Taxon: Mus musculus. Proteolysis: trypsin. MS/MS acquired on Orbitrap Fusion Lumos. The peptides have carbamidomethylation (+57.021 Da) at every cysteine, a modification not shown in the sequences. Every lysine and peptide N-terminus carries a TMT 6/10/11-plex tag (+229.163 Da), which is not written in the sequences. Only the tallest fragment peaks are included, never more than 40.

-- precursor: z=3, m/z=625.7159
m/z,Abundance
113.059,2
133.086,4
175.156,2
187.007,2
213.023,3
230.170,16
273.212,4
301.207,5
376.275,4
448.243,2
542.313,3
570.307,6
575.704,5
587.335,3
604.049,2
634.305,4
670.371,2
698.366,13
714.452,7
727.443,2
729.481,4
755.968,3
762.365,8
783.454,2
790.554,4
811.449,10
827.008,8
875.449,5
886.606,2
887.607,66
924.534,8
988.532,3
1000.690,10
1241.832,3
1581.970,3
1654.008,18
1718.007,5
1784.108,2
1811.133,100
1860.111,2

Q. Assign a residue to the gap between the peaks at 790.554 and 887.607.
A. A gap of 97.053 fits proline (P), residue mass 97.053.

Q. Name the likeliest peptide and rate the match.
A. AM[Oxidation]GEQLLPGKK (very strong, 99%)

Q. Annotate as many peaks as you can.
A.
intact tag: 230.170
a1: 273.212
b1: 301.207
y1: 376.275
b2: 448.243
b4-CH4SO: 570.307
b4: 634.305
b5-CH4SO: 698.366
y9²⁺: 714.452
b5: 762.365
y3: 790.554
b6-CH4SO: 811.449
b6: 875.449
y4: 887.607
b7-CH4SO: 924.534
b7: 988.532
y5: 1000.690
y7: 1241.832

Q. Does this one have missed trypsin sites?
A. 1; cleavage was missed after K10.

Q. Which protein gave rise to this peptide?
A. Pumilio homolog 1 (Pum1, Q80U78), residues 141 to 151.

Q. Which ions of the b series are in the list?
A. b1, b2, b4, b5, b6 and b7.

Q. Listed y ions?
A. y1, y3, y4, y5, y7 and y9.